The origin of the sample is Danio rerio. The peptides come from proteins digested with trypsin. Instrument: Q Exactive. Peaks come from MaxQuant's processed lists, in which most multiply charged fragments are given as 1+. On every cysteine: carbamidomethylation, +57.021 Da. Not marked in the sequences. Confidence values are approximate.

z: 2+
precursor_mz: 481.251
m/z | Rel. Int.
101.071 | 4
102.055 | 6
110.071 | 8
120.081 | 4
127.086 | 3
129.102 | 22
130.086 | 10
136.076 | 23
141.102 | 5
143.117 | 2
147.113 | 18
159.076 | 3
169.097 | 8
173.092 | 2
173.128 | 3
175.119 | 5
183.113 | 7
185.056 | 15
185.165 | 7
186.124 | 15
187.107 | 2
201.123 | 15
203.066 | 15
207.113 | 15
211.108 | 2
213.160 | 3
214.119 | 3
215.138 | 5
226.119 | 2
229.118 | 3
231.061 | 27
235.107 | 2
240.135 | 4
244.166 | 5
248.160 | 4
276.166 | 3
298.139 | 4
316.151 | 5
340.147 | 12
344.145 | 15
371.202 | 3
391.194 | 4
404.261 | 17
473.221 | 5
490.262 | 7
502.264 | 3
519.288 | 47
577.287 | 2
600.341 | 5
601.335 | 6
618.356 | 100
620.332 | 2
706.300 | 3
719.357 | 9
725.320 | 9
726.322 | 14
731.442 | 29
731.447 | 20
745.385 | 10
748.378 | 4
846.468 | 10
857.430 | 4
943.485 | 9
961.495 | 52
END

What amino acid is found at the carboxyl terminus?
Lysine, written K.

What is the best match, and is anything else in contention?
DDIVDRTK
ID confidence: 0.99

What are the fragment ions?
y1-H2O at 129.102, y1-NH3 at 130.086, y1 at 147.113, IV-CO internal at 185.165, DI-CO internal at 201.123, a2 at 203.066, IV internal at 213.160, DI internal at 229.118, b2 at 231.061, y2 at 248.160, a3 at 316.151, b3 at 344.145, VDR internal at 371.202, y3 at 404.261, y4-NH3 at 502.264, y4 at 519.288, y5-H2O at 600.341, y5-NH3 at 601.335, y5 at 618.356, y6 at 731.442, y7 at 846.468, parent at 961.495

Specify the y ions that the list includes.
y1, y2, y3, y4, y5, y6 and y7.